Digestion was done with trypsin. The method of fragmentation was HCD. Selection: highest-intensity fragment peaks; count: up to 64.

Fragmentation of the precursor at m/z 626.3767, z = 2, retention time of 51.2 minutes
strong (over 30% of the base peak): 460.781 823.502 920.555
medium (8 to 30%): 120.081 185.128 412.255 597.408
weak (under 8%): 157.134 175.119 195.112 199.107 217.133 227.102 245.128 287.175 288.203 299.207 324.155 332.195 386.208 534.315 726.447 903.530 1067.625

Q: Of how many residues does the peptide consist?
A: Residues: 11.

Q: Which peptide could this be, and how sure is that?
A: ALFPPEPLVLR [confident]

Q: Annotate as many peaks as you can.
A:
120.081,imm(F)
157.134,a2
175.119,y1
185.128,b2
195.112,int(PP)
199.107,int(PE-CO)
217.133,int(FP-CO)
227.102,int(PE)
245.128,int(FP)
288.203,y2
299.207,y5 2+
324.155,int(PPE)
332.195,b3
412.255,y7 2+
460.781,y8 2+
534.315,y9 2+
597.408,y5
726.447,y6
823.502,y7
903.530,y8-NH3
920.555,y8
1067.625,y9

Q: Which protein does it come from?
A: Patatin-like phospholipase domain-containing protein 2 (PNPLA2, Q96AD5), residues 225 to 235.

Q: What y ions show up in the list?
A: y1, y2, y5, y6, y7, y8 and y9.

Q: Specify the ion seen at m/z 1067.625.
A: The m/z 1067.625 peak is y9, meaning the last 9 residues (FPPEPLVLR), charge 1+.

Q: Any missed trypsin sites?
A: Missed sites: 0.